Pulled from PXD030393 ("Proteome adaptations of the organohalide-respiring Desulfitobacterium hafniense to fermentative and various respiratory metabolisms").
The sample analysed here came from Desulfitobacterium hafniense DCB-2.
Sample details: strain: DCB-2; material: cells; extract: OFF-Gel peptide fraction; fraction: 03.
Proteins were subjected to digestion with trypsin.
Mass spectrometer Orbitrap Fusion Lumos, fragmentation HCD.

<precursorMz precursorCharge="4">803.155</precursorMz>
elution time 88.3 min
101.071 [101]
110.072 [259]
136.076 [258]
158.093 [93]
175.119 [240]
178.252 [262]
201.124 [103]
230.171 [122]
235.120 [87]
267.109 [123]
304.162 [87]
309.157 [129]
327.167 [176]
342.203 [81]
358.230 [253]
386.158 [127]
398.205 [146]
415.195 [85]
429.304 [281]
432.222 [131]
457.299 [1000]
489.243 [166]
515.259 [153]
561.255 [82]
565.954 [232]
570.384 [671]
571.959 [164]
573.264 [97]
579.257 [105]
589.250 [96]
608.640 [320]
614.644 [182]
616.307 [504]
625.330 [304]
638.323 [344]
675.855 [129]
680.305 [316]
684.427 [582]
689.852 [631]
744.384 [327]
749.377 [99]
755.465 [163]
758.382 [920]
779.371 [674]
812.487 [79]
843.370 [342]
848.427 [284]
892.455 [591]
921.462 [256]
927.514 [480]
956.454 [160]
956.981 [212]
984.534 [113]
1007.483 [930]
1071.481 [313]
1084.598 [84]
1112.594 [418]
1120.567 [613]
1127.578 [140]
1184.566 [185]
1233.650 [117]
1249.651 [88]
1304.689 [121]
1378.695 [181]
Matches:
1. [TMT6plex]-AGVINAGDGQHEHPTQALLDLYTM[Oxidation]QER - very strong, 99%
Calculated mass: 3208.5774 Da; Explained intensity: 89%; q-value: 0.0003; Protein's organism: Desulfitobacterium hafniense; Observed mass: 3208.591 Da
Peak assignments: 101.071 (imm Q) | 110.072 (imm H) | 136.076 (imm Y) | 158.093 (y1-NH3) | 175.119 (y1) | 230.171 (intact tag) | 235.120 (internal HP) | 267.109 (internal HE) | 304.162 (y2) | 309.157 (internal PTQ-H2O) | 327.167 (internal PTQ) | 342.203 (internal LLD) | 358.230 (b2) | 398.205 (internal PTQA) | 415.195 (y3-NH3) | 429.304 (a3) | 432.222 (y3) | 457.299 (b3) | 515.259 (y4-CH4SO) | 570.384 (b4) | 571.959 (b15+++) | 579.257 (y4) | 614.644 (b16+++) | 616.307 (y5-CH4SO) | 625.330 (b11++) | 638.323 (b17+++) | 680.305 (y5) | 684.427 (b5) | 689.852 (b12++) | 749.377 (b13-H2O++) | 755.465 (b6) | 758.382 (b13++) | 779.371 (y6-CH4SO) | 812.487 (b7) | 843.370 (y6) | 848.427 (b15-H2O++) | 892.455 (y7-CH4SO) | 921.462 (b16++) | 927.514 (b8) | 956.454 (y7) | 956.981 (b17++) | 984.534 (b9) | 1007.483 (y8-CH4SO) | 1071.481 (y8) | 1084.598 (a10) | 1112.594 (b10) | 1120.567 (y9-CH4SO) | 1127.578 (b20++) | 1184.566 (y9) | 1233.650 (y10-CH4SO) | 1249.651 (b11) | 1304.689 (y11-CH4SO) | 1378.695 (b12)